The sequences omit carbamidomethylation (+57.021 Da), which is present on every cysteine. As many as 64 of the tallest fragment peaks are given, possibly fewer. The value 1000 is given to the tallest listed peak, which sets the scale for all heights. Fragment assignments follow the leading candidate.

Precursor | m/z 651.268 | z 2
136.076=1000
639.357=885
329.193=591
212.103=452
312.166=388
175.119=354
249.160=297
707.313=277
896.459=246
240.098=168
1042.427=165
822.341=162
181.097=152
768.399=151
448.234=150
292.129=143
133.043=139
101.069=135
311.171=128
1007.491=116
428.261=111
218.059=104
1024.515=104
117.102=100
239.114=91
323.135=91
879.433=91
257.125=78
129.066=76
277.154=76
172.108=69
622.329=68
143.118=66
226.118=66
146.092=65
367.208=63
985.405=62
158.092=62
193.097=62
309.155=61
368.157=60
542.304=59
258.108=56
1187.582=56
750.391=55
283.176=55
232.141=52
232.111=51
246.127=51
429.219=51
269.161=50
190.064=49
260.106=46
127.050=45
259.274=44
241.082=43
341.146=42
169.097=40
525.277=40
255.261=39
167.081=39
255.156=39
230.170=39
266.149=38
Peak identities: 133.043: C(cam) immonium; 136.076: Y immonium; 158.092: y1-NH3; 175.119: y1; 232.111: a2; 260.106: b2; 448.234: y3; 707.313: y6; 822.341: y7; 985.405: y8; 1042.427: y9
Top candidate: VCGYDGSDCIR 99%
Mods: only the fixed ones
Monoisotopic mass: 1300.5176 Da
Explained intensity: 28%
Cleavages seen: 6 of 10
Measured neutral mass: 1300.521 Da

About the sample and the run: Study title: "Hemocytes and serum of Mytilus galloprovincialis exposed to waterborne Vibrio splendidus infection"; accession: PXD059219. Organism: Mytilus galloprovincialis. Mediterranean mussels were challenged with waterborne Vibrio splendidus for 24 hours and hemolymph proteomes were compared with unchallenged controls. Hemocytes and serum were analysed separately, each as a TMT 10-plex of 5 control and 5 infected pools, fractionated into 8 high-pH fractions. Sample conditions: run type: fraction series; material: hemocytes; tmt mix: 5 control and 5 Vibrio splendidus infected pools; fraction: high pH fraction 1. enzyme=trypsin. Instrument of acquisition: LTQ Orbitrap Elite.